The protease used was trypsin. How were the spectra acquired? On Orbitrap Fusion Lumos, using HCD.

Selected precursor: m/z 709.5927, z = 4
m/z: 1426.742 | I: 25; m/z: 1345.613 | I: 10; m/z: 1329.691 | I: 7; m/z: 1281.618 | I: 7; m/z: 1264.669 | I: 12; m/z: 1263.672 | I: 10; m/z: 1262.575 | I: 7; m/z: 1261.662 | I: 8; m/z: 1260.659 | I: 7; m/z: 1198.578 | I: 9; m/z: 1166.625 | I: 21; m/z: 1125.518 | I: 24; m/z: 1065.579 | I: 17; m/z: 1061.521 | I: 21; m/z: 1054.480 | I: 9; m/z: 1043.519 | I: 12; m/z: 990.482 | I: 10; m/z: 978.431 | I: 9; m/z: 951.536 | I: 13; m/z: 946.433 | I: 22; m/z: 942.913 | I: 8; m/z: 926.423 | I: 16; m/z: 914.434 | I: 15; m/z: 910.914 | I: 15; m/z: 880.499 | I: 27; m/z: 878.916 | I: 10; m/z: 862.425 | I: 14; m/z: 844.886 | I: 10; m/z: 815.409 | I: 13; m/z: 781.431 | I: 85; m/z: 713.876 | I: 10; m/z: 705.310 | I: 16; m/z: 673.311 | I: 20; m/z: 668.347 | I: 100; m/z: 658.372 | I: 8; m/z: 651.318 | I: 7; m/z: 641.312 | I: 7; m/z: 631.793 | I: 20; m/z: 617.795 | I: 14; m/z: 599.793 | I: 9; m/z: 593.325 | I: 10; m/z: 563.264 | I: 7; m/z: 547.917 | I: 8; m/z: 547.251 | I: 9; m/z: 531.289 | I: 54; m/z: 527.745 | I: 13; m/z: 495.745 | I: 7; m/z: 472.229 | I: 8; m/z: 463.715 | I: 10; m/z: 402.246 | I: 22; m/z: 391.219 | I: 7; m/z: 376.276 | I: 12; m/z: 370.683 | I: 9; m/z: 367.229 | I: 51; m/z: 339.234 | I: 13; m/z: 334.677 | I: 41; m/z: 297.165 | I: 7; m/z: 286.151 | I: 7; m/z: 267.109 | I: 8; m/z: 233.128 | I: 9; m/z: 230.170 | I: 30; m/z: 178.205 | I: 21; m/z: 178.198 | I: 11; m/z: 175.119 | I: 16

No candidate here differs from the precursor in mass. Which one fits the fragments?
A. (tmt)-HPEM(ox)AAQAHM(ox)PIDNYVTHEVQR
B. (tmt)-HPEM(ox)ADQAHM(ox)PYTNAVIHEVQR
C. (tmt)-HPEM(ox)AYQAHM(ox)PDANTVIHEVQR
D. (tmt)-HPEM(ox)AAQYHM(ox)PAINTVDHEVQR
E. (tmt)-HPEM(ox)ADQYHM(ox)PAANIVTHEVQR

(tmt)-HPEM(ox)ADQAHM(ox)PYTNAVIHEVQR (B).

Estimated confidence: firm
Interpreted peaks: y1 at 175.12, intact tag at 230.17, int HE at 267.11, y2-NH3 at 286.15, b3 2+ at 297.17, y5 2+ at 334.68, a1 at 339.23, b1 at 367.23, b4 2+ at 370.68, y6 2+ at 391.22, y3 at 402.25, b6 2+ at 463.72, b7 2+ at 527.75, y4 at 531.29, int PYTNA at 547.25, b8 2+ at 563.26, b3 at 593.33, b9 2+ at 631.79, y5-NH3 at 651.32, y5 at 668.35, b10 2+ at 705.31, y12 2+ at 713.88, y6 at 781.43, b6-CH4SO at 862.43, y7 at 880.50, b6 at 926.42, b14 2+ at 942.91, y8 at 951.54, b15 2+ at 978.43, b7-CH4SO at 990.48, b7 at 1054.48, b8-CH4SO at 1061.52, y9 at 1065.58, b8 at 1125.52, y10 at 1166.63, b9-CH4SO at 1198.58, b9 at 1262.58, y11 at 1329.69, b10-CH4SO at 1345.61, y12 at 1426.74